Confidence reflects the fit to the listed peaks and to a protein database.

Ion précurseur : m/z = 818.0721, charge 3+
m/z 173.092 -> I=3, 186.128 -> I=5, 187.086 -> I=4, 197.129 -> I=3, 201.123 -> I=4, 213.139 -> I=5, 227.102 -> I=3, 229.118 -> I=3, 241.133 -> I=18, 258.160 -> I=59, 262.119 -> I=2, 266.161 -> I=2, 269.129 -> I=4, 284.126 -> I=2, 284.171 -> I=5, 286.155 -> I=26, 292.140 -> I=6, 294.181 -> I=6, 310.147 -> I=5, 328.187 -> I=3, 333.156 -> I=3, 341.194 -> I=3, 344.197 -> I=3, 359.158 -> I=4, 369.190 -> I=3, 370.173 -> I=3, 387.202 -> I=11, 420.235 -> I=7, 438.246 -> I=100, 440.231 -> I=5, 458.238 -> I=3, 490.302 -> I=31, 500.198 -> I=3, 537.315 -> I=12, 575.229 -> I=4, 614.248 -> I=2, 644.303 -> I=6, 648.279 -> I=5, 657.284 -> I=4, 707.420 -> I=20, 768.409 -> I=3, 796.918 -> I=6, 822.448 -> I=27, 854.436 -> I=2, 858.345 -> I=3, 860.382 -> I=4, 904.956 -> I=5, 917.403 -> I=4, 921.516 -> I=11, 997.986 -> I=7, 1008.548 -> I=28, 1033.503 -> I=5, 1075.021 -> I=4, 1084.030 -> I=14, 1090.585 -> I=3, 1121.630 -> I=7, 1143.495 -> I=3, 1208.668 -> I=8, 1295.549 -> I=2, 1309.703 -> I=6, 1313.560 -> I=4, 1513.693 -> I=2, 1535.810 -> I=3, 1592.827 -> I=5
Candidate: WVTAGETDGPETSLSVDGLVPGHK
Reliability: very high, 99%
Close rivals: none close
Molecular formula: C107H166N28O38
Precursor error: +1.1 ppm
Share of listed intensity explained: 78%
Species: Psylliodes chrysocephalus
Precursor neutral mass: 2451.194 Da
Ion assignments: 284.171 y2; 341.194 y3; 438.246 y4; 537.315 y5; 707.420 y7; 822.448 y8; 921.516 y9; 1008.548 y10; 1121.630 y11; 1208.668 y12; 1309.703 y13; 1535.810 y15; 768.409 y15++; 1592.827 y16; 796.918 y16++; 854.436 y17++; 904.956 y18++; 997.986 y20++; 1033.503 y21++; 1084.030 y22++; 286.155 b2; 387.202 b3; 458.238 b4; 644.303 b6; 860.382 b8; 917.403 b9; 1143.495 b11; 266.161 y2-H2O; 420.235 y4-H2O; 1075.021 y22-H2O++; 369.190 b3-H2O; 440.231 b4-H2O; 1313.560 b13-H2O; 1513.693 b15-H2O; 258.160 a2; 173.092 int(TA); 197.129 int(VP); 201.123 int(VT); 227.102 int(PE); 284.126 int(GPE); 292.140 int(PGH); 359.158 int(TAGE)

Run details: The specimen is from Psylliodes chrysocephalus. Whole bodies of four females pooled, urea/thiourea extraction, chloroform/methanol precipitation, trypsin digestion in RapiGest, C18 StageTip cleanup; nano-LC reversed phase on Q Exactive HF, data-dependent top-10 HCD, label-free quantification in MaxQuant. Sample conditions: material: whole body, adult females (pool of 4). Protease for the digest: trypsin. Precursors were fragmented using HCD.